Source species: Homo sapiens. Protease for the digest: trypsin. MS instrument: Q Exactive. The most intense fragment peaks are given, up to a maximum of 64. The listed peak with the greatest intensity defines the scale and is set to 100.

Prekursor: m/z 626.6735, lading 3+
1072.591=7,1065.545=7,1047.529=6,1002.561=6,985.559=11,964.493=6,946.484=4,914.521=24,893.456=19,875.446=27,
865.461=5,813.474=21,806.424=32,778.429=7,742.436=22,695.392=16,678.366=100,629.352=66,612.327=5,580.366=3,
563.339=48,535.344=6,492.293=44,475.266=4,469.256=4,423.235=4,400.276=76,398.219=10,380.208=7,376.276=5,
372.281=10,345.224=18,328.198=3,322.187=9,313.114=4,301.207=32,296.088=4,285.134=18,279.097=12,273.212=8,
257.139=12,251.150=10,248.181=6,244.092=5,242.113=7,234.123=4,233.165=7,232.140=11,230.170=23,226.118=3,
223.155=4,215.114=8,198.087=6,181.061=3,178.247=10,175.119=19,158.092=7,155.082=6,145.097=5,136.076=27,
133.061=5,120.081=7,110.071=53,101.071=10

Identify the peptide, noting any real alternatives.
[TMT6plex]-AVYDQSATALHFLGR [99%]

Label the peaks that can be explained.
b4 at 678.366 | b2 at 400.276 | y5 at 629.352 | imm H at 110.071 | b3 at 563.339 | y4 at 492.293 | b5 at 806.424 | b1 at 301.207 | b6-H2O at 875.446 | imm Y at 136.076 | y8 at 914.521 | whole tag at 230.170 | y6 at 742.436 | y7 at 813.474 | b6 at 893.456 | y1 at 175.119 | int HF at 285.134 | y3 at 345.224 | int YD at 279.097 | int HF-CO at 257.139 | y2 at 232.140 | y9 at 985.559 | int LHF at 398.219 | a2 at 372.281 | imm Q at 101.071 | int LH at 251.150 | int ALH at 322.187 | y2-NH3 at 215.114 | a1 at 273.212 | y10 at 1072.591 | b8 at 1065.545 | imm F at 120.081 | y1-NH3 at 158.092 | a5 at 778.429 | b7 at 964.493 | a3 at 535.344 | b8-H2O at 1047.529 | a6 at 865.461 | int DQ at 244.092 | y5-NH3 at 612.327 | b7-H2O at 946.484 | int TALH at 423.235 | int LH-CO at 223.155 | int ALHF at 469.256 | y4-NH3 at 475.266 | y3-NH3 at 328.198

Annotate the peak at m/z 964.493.
The ion at m/z 964.493 is b7, corresponding to the first 7 residues (AVYDQSA), charge 1+.